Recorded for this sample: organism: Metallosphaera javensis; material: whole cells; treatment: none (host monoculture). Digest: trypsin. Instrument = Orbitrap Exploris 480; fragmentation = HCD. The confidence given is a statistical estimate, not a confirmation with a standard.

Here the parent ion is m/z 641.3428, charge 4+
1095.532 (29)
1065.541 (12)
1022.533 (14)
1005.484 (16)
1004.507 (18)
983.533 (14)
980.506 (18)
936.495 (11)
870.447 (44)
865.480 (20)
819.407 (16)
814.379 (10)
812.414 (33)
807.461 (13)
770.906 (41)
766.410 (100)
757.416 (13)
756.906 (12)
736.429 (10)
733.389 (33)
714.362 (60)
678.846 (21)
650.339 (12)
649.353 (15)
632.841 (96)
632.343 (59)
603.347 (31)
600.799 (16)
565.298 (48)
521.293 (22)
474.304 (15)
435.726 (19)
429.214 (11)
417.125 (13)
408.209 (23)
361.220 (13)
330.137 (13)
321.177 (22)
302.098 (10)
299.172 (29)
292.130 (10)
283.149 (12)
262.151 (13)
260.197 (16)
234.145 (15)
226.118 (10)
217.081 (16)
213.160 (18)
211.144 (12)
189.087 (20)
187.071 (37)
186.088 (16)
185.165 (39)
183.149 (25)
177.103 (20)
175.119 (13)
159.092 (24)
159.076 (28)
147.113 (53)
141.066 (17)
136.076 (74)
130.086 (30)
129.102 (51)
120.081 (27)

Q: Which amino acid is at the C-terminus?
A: Lysine, K.

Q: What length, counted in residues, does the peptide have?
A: Residues: 24.

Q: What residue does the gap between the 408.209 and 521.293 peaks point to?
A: Difference 113.084, in line with leucine or isoleucine (L/I) (residue mass 113.084).

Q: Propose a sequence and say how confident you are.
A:
1. GFVVSHAHLDHVGALPIYQISSSK	very high

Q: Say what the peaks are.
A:
136.08  imm(Y)
714.36  b14^2
147.11  y1
129.10  y1-H2O
770.91  b15^2
812.41  y7
130.09  y1-NH3
120.08  imm(F)
408.21  y4
521.29  y5
321.18  y3
678.85  b13^2
177.10  a2
600.80  b11^2
649.35  y6
234.15  y2
650.34  b12^2

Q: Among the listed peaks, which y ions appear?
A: y1, y2, y3, y4, y5, y6 and y7.

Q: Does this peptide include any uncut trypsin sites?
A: It has none.